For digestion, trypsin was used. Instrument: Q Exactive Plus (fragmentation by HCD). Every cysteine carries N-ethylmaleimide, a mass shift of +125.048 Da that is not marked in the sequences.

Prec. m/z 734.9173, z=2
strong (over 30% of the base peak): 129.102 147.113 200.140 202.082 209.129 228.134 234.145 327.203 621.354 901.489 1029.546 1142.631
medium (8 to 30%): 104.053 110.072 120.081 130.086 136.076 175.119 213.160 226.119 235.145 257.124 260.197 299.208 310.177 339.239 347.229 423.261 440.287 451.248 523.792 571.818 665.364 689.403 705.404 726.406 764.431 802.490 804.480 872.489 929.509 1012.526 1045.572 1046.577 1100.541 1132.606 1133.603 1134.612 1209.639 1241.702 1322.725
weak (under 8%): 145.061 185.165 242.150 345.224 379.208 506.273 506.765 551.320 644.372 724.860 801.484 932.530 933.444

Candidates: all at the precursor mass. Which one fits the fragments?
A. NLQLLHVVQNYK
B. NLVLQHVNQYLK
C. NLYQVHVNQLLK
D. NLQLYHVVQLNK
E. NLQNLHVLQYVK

Result: B, NLVLQHVNQYLK.

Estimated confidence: 99%
Fragment assignments:
b_2 228.134
b_3 327.203
a_2 200.140
y_9 1142.631
y_7 901.489
y_1 147.113
y_1-H2O 129.102
y_10^2 621.354
y_8 1029.546
imm Y 136.076
b_9 1046.577
y_6 764.431
y_2 260.197
y_9^2 571.818
y_5 665.364
y_1-NH3 130.086
y_10 1241.702
parent-NH3^2 726.406
b_7 804.480
y_8-NH3 1012.526
b_4 440.287
b_10 1209.639
a_3 299.208
y_3 423.261
b_6 705.404
b_9^2 523.792
y_7^2 451.248
internal-LV 213.160
b_11 1322.725
b_3-NH3 310.177
imm H 110.072
internal-LQ 242.150
internal-LV-CO 185.165
y_8-NH3^2 506.765
internal-LQH 379.208
y_4 551.320